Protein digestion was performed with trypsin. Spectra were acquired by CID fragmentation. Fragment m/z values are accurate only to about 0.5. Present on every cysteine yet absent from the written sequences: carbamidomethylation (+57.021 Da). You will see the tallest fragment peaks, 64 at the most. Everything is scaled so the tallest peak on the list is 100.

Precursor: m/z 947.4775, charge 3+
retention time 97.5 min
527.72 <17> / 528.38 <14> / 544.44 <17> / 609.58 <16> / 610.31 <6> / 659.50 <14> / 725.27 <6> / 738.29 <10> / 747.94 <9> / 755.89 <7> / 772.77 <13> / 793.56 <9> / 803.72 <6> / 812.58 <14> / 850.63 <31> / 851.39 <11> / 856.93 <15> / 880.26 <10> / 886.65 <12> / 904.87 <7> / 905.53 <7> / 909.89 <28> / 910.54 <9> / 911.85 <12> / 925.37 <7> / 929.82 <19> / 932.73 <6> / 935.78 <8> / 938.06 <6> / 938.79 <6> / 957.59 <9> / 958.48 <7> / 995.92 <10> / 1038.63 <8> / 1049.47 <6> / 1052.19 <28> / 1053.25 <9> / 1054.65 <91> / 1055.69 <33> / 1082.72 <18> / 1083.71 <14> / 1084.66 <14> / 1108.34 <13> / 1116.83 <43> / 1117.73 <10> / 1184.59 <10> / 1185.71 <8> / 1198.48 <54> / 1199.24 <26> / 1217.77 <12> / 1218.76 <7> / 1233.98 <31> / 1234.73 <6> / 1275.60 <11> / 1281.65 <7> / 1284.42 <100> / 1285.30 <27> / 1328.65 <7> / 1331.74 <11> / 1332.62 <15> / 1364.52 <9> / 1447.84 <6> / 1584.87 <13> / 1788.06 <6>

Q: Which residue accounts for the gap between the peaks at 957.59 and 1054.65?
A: Gap: 97.06 | Match: proline (P) | Residue mass: 97.05

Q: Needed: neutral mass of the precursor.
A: 2839.411 Da, calculated as (m/z − 1.00728) × 3.

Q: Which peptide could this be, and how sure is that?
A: ICTAYELDGKEITEYPANLDQLKR - high, 99%

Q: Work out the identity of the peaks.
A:
y4 544.44
y5 659.50
y7 886.65
y8 957.59
y9 1054.65
y10 1217.77
y10^2 609.58
y12 1447.84
y16^2 938.06
y17^2 995.92
y18^2 1052.19
y19^2 1116.83
y20^2 1198.48
y21^2 1233.98
y22^2 1284.42
y22^3 856.93
y23^2 1364.52
b6 738.29
b13^2 747.94
b14^2 812.58
y22-18^3 850.63
b19-18^2 1082.72
y15^2 or y23^3 909.89
y8 13C 958.48
y9 13C 1055.69
y10 13C 1218.76